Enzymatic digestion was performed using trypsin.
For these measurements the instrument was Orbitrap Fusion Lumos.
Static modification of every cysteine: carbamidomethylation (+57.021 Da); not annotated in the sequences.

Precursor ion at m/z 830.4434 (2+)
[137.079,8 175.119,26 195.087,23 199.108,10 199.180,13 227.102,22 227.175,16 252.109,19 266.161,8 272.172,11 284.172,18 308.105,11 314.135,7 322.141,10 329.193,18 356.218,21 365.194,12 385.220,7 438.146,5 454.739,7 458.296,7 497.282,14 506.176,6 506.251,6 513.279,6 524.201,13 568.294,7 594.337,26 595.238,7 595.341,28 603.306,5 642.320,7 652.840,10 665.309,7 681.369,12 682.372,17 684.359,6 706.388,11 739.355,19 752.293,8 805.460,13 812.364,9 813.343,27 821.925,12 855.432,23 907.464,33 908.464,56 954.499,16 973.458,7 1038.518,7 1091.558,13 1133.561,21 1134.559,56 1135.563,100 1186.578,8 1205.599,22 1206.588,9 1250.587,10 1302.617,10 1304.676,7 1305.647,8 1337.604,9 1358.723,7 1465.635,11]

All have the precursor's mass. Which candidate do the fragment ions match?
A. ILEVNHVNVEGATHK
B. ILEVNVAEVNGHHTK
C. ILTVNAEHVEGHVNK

Answer: A, ILEVNHVNVEGATHK. Ion types: b and y; matched: 15 for A, 8 for B and 2 for C.

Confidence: almost certain
Assigned peaks:
- a2, 199.180
- b2, 227.175
- y2-H2O, 266.161
- y2, 284.172
- b3, 356.218
- y3, 385.220
- y5, 513.279
- y11++, 603.306
- y6, 642.320
- y12++, 652.840
- b6, 706.388
- b7, 805.460
- precursor-NH3++, 821.925
- y8, 855.432
- y9, 954.499
- y10, 1091.558
- y11, 1205.599
- y12, 1304.676
Probable second peptide in the scan: TGYSDPEPESPPAPGR [z=2] - y1 175.119, b3 322.141, y3 329.193, y5 497.282, b5 524.201, y6 594.337, y7 681.369, y9 907.464, y11 1133.561